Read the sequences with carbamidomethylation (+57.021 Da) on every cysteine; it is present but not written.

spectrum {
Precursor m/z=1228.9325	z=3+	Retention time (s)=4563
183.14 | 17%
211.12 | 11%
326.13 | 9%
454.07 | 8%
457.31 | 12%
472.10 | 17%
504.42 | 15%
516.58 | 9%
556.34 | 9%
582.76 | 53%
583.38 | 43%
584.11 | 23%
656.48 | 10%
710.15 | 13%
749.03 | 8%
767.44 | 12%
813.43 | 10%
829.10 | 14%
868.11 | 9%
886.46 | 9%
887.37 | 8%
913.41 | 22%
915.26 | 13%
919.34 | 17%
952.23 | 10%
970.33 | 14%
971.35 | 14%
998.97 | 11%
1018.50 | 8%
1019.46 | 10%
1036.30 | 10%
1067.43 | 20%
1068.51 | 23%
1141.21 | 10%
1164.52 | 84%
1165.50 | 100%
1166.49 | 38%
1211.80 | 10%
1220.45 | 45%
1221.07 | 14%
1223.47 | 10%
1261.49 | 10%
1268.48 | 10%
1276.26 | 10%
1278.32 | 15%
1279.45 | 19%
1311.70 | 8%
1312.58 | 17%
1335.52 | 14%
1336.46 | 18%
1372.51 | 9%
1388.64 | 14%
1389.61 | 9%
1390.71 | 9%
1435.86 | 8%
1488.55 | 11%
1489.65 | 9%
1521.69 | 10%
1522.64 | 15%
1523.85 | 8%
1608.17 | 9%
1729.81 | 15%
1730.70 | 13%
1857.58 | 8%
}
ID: AM[+15.9949]AINAAGIGPPSEPSDPEVAGDPIFPPGPPSCPEVK
ID confidence: very likely, 90%
Modified residues: oxidation on M2
Formula: C162H250N40O54S2
Error: +7.3 ppm
Intensity explained: 28%
Observed mass: 3683.776 Da
Fragment matches: 454.07 = y4-18; 457.31 = y8^2+; 472.10 = y4; 582.76 = y11^2+; 656.48 = y12^2+; 886.46 = b10; 913.41 = y8; 970.33 = y9; 1067.43 = y10; 1164.52 = y11; 1261.49 = b26^2+; 1279.45 = b14-17; 1311.70 = y12; 1521.69 = y14

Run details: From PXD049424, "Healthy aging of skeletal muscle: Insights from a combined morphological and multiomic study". The origin of the sample is Homo sapiens. Recorded for this sample: material: skeletal muscle biopsy; clinical group: healthy (no neuromuscular disorder); extract: whole tissue protein lysate, tryptic digest. Protease: trypsin. MS2 spectra: HCD, acquired on Orbitrap Fusion Lumos. MS2 resolution: low (0.5 m/z tolerance).